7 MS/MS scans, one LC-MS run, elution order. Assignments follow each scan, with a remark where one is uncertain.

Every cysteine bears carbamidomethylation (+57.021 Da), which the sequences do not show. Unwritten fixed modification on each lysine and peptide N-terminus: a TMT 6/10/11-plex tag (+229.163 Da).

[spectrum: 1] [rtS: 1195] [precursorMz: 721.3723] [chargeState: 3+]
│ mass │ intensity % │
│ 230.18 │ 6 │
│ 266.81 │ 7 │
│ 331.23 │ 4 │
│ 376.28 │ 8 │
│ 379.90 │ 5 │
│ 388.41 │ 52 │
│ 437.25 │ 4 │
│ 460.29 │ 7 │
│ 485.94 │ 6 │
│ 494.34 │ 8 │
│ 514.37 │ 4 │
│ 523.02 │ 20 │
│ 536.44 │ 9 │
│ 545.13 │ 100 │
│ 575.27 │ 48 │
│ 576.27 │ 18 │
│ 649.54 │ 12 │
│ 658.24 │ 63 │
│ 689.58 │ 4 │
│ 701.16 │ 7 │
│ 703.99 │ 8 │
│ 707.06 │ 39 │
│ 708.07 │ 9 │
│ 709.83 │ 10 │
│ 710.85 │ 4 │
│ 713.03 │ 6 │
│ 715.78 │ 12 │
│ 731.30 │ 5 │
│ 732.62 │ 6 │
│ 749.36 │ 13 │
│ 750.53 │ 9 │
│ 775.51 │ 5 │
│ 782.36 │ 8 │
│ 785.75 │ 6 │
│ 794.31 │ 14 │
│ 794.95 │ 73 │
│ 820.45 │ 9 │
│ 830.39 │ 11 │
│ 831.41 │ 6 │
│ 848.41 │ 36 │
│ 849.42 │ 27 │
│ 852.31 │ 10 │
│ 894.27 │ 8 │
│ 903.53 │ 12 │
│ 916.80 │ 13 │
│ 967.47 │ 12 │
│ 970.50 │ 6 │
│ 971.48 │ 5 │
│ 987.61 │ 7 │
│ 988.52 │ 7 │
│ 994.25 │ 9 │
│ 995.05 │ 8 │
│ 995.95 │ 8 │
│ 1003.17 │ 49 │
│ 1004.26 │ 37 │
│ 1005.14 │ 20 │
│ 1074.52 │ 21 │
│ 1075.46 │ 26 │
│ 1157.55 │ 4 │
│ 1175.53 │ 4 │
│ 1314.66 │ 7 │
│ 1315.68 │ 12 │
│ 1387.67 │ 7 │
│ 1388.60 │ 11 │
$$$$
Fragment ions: 545.13 = y7^2+; 658.24 = y9^2+; 388.41 = y4^2+; 575.27 = b3; 707.06 = y10^2+; 848.41 = b6; 1074.52 = b8; 576.27 = b3 13C; 794.31 = y12^2+; 916.80 = y14^2+; 749.36 = b5; 715.78 = precursor-H2O^3+; 830.39 = b6-H2O; 852.31 = y13^2+; 820.45 = a6; 376.28 = y1; 494.34 = y6^2+; 1314.66 = y9; 266.81 = y2^2+; 987.61 = y6; 460.29 = b2; 1387.67 = b11; 831.41 = b6-H2O 13C; 970.50 = y6-NH3; 775.51 = y4; 731.30 = b5-H2O; 1175.53 = b9; 331.23 = b1; 1157.55 = b9-H2O; 514.37 = y2-H2O
Top candidate: TEDSSVPETPDNERK (confidence 99%)

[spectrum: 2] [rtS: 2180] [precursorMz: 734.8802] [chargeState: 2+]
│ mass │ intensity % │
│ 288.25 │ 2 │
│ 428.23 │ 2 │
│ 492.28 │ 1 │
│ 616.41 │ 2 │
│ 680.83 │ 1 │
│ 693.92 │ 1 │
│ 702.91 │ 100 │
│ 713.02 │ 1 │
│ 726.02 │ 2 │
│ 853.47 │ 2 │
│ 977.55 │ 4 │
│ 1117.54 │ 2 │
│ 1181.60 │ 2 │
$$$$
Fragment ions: 977.55 = y9; 726.02 = precursor-H2O^2+; 1181.60 = b9; 288.25 = y2; 492.28 = b2
Top candidate: M(ox)DSTLTASEIR (confidence 60%)

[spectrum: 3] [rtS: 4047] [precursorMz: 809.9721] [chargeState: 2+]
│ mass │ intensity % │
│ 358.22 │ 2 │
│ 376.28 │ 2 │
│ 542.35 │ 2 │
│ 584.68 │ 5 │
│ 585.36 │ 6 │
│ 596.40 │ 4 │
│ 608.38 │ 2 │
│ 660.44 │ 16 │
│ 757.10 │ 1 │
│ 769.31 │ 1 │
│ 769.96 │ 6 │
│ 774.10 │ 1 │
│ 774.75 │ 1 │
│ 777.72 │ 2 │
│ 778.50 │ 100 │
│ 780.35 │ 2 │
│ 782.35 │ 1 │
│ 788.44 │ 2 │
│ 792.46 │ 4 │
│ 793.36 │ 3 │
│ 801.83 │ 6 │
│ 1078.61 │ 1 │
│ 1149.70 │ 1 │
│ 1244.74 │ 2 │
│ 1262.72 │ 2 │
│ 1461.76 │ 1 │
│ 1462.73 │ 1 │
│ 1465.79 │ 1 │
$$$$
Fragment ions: 585.36 = y3-H2O; 801.83 = precursor-NH3^2+; 376.28 = y1; 542.35 = b3
Top candidate: QLANM(ox)VNNLK (confidence 90%)

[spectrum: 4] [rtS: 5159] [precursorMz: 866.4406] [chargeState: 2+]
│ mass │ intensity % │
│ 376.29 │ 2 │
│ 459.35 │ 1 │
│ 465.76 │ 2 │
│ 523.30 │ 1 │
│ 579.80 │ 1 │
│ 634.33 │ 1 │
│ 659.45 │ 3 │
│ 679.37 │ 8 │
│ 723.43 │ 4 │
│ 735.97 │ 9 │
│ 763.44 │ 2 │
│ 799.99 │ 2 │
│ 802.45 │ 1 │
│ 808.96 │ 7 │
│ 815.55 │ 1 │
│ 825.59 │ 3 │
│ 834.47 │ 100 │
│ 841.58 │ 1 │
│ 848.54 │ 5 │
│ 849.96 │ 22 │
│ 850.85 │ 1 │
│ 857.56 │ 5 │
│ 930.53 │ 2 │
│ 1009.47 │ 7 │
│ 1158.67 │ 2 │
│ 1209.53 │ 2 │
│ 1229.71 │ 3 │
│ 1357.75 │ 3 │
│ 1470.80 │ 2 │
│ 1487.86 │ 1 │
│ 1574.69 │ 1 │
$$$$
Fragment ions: 1009.47 = b6; 857.56 = precursor-H2O^2+; 723.43 = y4; 763.44 = b4; 376.29 = y1; 634.33 = b3; 523.30 = y2
Top candidate: FQEEMDTVM(ox)K (confidence 90%)

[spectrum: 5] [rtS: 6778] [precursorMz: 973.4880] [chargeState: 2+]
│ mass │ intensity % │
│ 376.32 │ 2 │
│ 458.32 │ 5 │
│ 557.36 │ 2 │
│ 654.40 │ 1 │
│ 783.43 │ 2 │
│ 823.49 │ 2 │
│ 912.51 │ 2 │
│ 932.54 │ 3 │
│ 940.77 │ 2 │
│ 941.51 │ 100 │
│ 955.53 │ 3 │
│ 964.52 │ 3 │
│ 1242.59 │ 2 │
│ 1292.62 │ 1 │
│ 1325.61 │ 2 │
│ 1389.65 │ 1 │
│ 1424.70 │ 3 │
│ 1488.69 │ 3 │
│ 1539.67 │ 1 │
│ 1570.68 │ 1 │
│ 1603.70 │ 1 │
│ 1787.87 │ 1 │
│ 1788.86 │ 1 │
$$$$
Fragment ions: 458.32 = b2; 1488.69 = y11; 964.52 = precursor-H2O^2+; 1242.59 = y9; 557.36 = b3; 376.32 = y1; 912.51 = y5; 783.43 = y4; 1603.70 = y12; 1389.65 = y10; 654.40 = y3; 1570.68 = b12; 1292.62 = b10
Top candidate: IDVM(ox)GGSEEEFMK (confidence 90%)

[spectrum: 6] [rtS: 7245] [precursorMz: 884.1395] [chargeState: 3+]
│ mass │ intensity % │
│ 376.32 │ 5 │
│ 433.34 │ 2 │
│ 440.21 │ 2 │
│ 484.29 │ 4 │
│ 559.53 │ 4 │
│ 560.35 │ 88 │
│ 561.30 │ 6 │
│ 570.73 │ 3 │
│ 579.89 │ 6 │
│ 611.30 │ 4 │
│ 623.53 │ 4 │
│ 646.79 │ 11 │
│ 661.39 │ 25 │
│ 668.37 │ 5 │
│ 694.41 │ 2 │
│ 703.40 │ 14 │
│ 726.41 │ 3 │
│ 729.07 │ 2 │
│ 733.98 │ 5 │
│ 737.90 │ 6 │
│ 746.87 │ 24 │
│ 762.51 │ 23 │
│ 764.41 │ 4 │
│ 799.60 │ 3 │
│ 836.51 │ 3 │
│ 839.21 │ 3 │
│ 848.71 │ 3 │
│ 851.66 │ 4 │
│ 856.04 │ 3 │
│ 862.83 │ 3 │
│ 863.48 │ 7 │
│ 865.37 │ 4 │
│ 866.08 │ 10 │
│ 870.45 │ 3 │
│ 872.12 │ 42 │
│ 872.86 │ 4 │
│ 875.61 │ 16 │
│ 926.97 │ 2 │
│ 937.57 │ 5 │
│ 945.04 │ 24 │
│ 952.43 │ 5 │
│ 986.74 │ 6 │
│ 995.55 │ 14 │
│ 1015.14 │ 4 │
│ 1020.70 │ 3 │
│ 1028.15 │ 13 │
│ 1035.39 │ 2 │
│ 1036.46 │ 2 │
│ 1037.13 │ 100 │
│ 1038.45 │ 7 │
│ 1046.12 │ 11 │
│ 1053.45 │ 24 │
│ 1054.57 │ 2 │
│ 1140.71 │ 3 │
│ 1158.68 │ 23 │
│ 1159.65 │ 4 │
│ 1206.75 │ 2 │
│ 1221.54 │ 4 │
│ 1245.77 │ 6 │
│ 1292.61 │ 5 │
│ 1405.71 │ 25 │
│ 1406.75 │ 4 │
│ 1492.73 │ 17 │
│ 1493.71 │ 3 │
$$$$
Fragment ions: 560.35 = y3; 661.39 = y4; 1405.71 = b12; 945.04 = b17^2+; 1053.45 = b8; 746.87 = b13^2+; 762.51 = y5; 1158.68 = y9; 1492.73 = b13; 875.61 = y6; 995.55 = b18^2+; 703.40 = b12^2+; 646.79 = b11^2+; 1046.12 = b19^2+; 579.89 = y9^2+; 737.90 = b13-H2O^2+; 1245.77 = y10; 1292.61 = b11; 952.43 = b7; 376.32 = y1; 623.53 = y10^2+; 1221.54 = b10; 764.41 = b5; 1406.75 = b12 13C; 1159.65 = y9 13C; 865.37 = b6; 799.60 = y14^2+; 1493.71 = b13 13C; 1140.71 = y9-H2O; 1035.39 = b8-H2O; 1054.57 = b8 13C; 694.41 = b12-H2O^2+
Top candidate: DSM(ox)NATSTPAALSPSVLTTPSK (confidence 99%)

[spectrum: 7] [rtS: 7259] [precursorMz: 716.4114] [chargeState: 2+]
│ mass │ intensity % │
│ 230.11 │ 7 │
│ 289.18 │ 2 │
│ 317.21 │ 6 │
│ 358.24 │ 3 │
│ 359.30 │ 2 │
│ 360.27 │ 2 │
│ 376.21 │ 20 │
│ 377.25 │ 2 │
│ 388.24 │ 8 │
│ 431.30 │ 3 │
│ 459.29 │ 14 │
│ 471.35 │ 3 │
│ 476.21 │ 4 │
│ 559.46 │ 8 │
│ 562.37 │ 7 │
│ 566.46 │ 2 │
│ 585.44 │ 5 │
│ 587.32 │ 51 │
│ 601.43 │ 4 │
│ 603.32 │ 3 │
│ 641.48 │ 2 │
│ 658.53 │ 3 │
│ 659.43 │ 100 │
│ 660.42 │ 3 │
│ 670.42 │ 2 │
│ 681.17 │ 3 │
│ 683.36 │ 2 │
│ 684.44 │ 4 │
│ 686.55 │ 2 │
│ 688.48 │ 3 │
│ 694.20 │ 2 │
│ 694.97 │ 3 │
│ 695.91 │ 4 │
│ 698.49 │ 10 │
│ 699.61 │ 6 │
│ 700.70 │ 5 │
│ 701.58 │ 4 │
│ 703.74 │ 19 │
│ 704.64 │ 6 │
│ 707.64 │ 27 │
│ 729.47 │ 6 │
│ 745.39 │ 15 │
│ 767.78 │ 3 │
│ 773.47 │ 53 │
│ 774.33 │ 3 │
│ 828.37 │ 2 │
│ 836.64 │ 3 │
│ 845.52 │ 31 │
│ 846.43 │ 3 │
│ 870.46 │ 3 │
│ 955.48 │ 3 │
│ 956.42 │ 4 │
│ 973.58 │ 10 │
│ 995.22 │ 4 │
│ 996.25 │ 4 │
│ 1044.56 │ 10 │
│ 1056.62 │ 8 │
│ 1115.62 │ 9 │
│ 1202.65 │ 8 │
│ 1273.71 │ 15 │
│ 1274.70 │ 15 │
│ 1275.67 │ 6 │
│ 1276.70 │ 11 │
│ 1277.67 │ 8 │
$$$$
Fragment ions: 659.43 = y3; 773.47 = b5; 587.32 = b4; 845.52 = y4; 707.64 = precursor-H2O^2+; 376.21 = y1; 745.39 = a5; 459.29 = b3; 1044.56 = y6; 973.58 = y5; 1115.62 = y7; 1056.62 = b7; 388.24 = b2; 562.37 = y2; 317.21 = b1; 358.24 = y1-H2O; 870.46 = b6; 660.42 = y3 13C; 431.30 = a3; 774.33 = b5 13C; 846.43 = y4 13C; 641.48 = y3-H2O; 289.18 = a1; 377.25 = y1 13C
Top candidate: SAAQWPWK (confidence 99%)

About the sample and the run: The sample derives from Homo sapiens. Recorded for this sample: run type: fraction series; strain: Jurkat; material: cells; health: T-cell acute lymphoblastic leukemia cell line; time: 4 hours; tmt channels: vehicle (DMSO) x3, ALV1 1 µM, ALV2 1 µM; fraction: 7. The sample was digested using trypsin. MS instrument: Orbitrap Fusion Lumos | fragmentation: CID. MS2 resolution: low (0.5 m/z tolerance).